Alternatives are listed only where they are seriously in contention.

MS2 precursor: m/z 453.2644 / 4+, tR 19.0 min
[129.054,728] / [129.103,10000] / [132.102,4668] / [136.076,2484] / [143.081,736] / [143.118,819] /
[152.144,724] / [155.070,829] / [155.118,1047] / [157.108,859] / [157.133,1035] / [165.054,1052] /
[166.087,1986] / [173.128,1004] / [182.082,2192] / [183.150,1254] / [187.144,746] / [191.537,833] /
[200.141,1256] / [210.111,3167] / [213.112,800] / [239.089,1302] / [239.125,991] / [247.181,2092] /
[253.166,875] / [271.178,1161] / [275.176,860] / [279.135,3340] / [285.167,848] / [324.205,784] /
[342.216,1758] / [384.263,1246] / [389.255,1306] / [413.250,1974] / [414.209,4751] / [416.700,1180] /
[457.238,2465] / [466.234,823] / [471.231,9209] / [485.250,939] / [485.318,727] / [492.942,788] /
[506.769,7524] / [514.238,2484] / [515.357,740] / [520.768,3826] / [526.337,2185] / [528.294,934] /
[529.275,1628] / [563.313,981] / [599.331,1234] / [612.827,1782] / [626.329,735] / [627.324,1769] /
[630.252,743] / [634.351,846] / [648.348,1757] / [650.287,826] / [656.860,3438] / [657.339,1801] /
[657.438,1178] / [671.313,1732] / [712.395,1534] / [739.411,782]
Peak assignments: 132.102 (y1), 271.178 (int AAK), 285.167 (b2), 342.216 (int AAKA), 384.263 (int IAAK), 414.209 (b3), 471.231 (b8^2+), 485.250 (b4), 515.357 (y5), 520.768 (b9^2+), 612.827 (b11^2+), 648.348 (b12^2+), 657.438 (y7), 671.313 (b6), 712.395 (b13^2+)
Rank 1: RQEAADRNVIAAKAALL
Probability: 0.99
Modifications: none; Elemental formula: C77H136N26O24; Backbone bonds with an ion: 11 of 16; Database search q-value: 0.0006; Taxon: Nitrospira moscoviensis; Residues the ladder does not order: R1-Q2, A5-D6, R7-N8, A14-L16

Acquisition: Material from Nitrospira moscoviensis was analysed. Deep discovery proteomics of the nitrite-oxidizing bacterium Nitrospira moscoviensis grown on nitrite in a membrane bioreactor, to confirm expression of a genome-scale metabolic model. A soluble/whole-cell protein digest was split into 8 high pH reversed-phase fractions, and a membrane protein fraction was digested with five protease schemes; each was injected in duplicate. The sample: strain: M-1; genome: NZ_CP011801.1; material: cells; medium: NOB mineral salts medium with nitrite; setting: membrane bioreactor, steady state; extract: membrane protein fraction (DDM solubilised). The digestion used chymotrypsin. MS used: Q Exactive.